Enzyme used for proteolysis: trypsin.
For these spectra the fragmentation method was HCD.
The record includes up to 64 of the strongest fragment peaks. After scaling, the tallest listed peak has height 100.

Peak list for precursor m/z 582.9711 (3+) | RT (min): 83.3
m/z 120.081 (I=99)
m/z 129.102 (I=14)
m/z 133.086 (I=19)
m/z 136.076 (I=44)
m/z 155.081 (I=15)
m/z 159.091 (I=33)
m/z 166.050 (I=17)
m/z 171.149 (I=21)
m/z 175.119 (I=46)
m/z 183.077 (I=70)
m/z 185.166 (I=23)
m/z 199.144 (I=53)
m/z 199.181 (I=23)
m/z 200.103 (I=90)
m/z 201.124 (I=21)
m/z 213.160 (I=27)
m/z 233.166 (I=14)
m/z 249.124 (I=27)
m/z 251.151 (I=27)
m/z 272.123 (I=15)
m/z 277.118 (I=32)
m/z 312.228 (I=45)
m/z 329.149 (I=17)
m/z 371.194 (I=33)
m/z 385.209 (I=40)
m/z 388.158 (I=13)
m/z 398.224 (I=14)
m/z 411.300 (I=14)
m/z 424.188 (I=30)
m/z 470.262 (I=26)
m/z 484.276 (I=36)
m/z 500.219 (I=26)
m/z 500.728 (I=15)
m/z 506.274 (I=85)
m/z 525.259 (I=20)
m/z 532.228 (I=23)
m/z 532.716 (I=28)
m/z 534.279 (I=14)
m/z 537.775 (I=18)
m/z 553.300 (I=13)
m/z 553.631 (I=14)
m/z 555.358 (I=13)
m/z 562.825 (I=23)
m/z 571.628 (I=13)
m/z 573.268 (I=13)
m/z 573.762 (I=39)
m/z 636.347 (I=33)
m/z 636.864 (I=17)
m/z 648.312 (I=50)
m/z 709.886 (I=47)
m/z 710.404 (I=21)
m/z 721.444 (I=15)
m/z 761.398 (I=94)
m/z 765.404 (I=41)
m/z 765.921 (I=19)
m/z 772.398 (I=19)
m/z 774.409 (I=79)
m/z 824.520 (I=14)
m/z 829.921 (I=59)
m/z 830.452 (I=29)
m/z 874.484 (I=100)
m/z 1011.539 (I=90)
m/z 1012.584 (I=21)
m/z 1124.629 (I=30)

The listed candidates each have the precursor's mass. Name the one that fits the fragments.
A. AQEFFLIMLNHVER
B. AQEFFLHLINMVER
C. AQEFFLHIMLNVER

The peptide is AQEFFLHLINMVER (B).

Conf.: 99%
Interpreted peaks:
F immonium	120.081
y1	175.119
b2-NH3	183.077
b2	200.103
internal EF-CO	249.124
internal LH	251.151
internal EF	277.118
b3	329.149
internal FLH	398.224
internal EFF	424.188
y8 2+	506.274
y4	534.279
y9 2+	562.825
y10 2+	636.347
y5	648.312
y11 2+	709.886
y6	761.398
y12-H2O 2+	765.404
y12 2+	774.409
y13-NH3 2+	829.921
y7	874.484
y8	1011.539
y9	1124.629